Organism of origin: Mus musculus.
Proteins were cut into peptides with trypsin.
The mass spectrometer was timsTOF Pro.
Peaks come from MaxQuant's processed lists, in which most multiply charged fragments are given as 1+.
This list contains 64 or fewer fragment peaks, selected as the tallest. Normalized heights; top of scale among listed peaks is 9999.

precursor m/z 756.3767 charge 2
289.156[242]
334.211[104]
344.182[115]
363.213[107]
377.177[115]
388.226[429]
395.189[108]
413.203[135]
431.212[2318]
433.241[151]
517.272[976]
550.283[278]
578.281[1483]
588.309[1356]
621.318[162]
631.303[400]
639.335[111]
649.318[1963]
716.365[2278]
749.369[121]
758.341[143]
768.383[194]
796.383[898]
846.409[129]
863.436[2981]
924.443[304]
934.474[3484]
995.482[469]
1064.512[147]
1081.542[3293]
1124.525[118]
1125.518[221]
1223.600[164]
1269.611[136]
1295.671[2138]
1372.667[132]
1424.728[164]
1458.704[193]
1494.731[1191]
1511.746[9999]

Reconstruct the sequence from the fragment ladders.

Precursor m/z 756.3767 at 2+ works out to 1510.739 Da neutral mass.

Beginning at water plus a proton (19.018), read the y ions from the C-terminus:
y(n) 388.226: +369.208 = a gap of unknown composition
y(n) 517.272: +129.046 = E
y(n) 588.309: +71.037 = A
y(n) 716.365: +128.056 = Q
y(n) 863.436: +147.071 = F
y(n) 934.474: +71.038 = A
y(n) 1081.542: +147.068 = F
y(n) 1295.671: +214.129 = a gap (could be L/I + T, in either order)
y(n) 1424.728: +129.057 = E
MH+ minus the last y ion: 87.02 = S

The b ions, taken from the N-terminus, build up from a proton (1.007):
b(n) 431.212: +430.205 = a gap of unknown composition
b(n) 578.281: +147.069 = F
b(n) 649.318: +71.037 = A
b(n) 796.383: +147.065 = F
b(n) 924.443: +128.060 = Q
b(n) 995.482: +71.039 = A
b(n) 1124.525: +129.043 = E
b(n) 1223.600: +99.075 = V
Going from the last b ion to the whole peptide (MH+ minus water): 270.14 = a gap (could be N + R, in either order)

What the steps support is SE[gap 214.129]FAFQAEV[gap 270.14]; they leave the rest open.

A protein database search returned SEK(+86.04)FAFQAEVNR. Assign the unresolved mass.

The gap of 214.129 is K(+86.04), calculated 214.132.
The gap of 270.14 is NR, calculated 270.144.
The peptide's calculated mass is 1510.742 Da.

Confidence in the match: 90%
Marked peaks: [(344.182, "int. EK(+86.04)"), (388.226, "y3"), (413.203, "b3-H2O"), (431.212, "b3"), (433.241, "int. K(+86.04)FA"), (517.272, "y4"), (550.283, "a4"), (578.281, "b4"), (588.309, "y5"), (631.303, "b5-H2O"), (639.335, "y10-H2O²⁺"), (649.318, "b5"), (716.365, "y6"), (796.383, "b6"), (846.409, "y7-NH3"), (863.436, "y7"), (924.443, "b7"), (934.474, "y8"), (995.482, "b8"), (1064.512, "y9-NH3"), (1081.542, "y9"), (1124.525, "b9"), (1223.600, "b10"), (1295.671, "y10"), (1424.728, "y11"), (1511.746, "precursor")]